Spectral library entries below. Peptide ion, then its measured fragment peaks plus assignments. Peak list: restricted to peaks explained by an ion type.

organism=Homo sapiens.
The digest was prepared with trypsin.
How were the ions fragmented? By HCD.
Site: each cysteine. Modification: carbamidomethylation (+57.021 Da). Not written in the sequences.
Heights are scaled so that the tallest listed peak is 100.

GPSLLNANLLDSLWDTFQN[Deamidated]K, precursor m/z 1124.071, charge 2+
{155.081, 15} <b2> | {224.103, 27} <b3-H2O> | {242.113, 40} <b3> | {262.140, 21} <y2> | {327.202, 31} <a4> | {337.187, 36} <b4-H2O> | {355.198, 24} <b4> | {372.189, 13} <y3-H2O> |
{390.196, 24} <y3> | {440.287, 29} <a5> | {450.273, 26} <b5-H2O> | {468.282, 16} <b5> | {537.262, 35} <y4> | {565.296, 33} <b6-NH3> | {636.336, 42} <b7-NH3> | {638.315, 65} <y5> |
{653.362, 15} <b7> | {753.340, 58} <y6> | {863.464, 29} <b9-NH3> | {880.483, 12} <b9> | {939.421, 62} <y7> | {1052.499, 27} <y8> | {1139.540, 64} <y9> | {1254.564, 81} <y10> |
{1367.650, 100} <y11> | {1480.737, 48} <y12> | {1594.775, 78} <y13> | {1665.812, 61} <y14> | {1762.836, 17} <y15-NH3> | {1779.856, 78} <y15>
P(correct): 0.95

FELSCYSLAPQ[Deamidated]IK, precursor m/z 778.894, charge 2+
{102.056, 5} <immonium E> | {120.082, 58} <immonium F> | {129.103, 8} <y1-H2O> | {130.087, 8} <y1-NH3> | {133.044, 10} <immonium C(cam)> | {136.077, 13} <immonium Y> | {147.114, 14} <y1> | {173.130, 5} <int. LS-CO> |
{201.125, 11} <int. LS> | {227.104, 13} <int. PQ[Deamidated]> | {248.071, 6} <int. SC> | {249.125, 63} <a2> | {260.198, 24} <y2> | {277.120, 100} <b2> | {296.107, 4} <int. CY-CO> | {324.103, 5} <int. CY> |
{340.189, 11} <int. PQ[Deamidated]I> | {390.205, 12} <b3> | {411.136, 5} <int. SCY> | {459.227, 6} <b4-H2O> | {477.235, 4} <b4> | {486.295, 79} <y4> | {557.333, 23} <y5> | {670.419, 11} <y6> |
{757.450, 26} <y7> | {920.515, 21} <y8> | {1080.546, 15} <y9> | {1167.577, 24} <y10> | {1280.663, 11} <y11>
P(correct): 0.99